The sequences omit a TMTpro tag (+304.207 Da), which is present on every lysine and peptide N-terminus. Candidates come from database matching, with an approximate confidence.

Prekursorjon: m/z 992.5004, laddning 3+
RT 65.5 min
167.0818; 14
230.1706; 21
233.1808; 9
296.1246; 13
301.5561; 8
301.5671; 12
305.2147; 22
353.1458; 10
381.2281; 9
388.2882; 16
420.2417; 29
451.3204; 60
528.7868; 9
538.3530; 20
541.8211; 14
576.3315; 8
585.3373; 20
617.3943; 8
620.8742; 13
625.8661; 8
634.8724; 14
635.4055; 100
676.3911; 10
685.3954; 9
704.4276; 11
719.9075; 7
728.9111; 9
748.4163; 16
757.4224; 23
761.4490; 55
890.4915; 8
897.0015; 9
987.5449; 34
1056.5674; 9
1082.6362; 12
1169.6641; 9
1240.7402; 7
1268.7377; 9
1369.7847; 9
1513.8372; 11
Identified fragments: y1 = 451.32; y2 = 538.35; y3 = 635.41; b1 = 420.24; b4 = 1082.64; b4 2+ = 541.82; b5 = 1169.66; b5 2+ = 585.34; b6 = 1268.74; b6 2+ = 634.87; b7 = 1369.78; b7 2+ = 685.40; b8 2+ = 728.91; b9 = 1513.84; b9 2+ = 757.42; y3-H2O = 617.39; y4-H3PO4 = 704.43; y5-H3PO4 = 761.45; y5-H3PO4 2+ = 381.23; y6-H3PO4 = 890.49; y7-H3PO4 = 987.54; b5-H2O 2+ = 576.33; b6-H2O 2+ = 625.87; b7-H2O 2+ = 676.39; b8-H2O 2+ = 719.91; b9-H2O 2+ = 748.42; b12-H3PO4 2+ = 897.00; a6 = 1240.74; cleaved tag = 305.21
Shortlist:
#1 DKTESVTSGPLS[+79.9663]PEGS[+79.9663]PSK [0.98]
Modifications: phosphorylation on S12 and phosphorylation on S16; Monoisotopic mass: 2974.4759 Da; Error: +1.2 ppm; Matched intensity: 81%; Backbone bonds with an ion: 10 of 18; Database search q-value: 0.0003; Protein: Beta-adducin (Add2, Q9QYB8); Location: 681-699; Protein's organism: Mus musculus; Stretches of unproven order: K2-E4, P10-S16

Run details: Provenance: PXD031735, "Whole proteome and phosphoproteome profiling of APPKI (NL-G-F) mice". The sample analysed here came from Mus musculus. The proteins underwent trypsin digestion. Acquired on Q Exactive HF with HCD.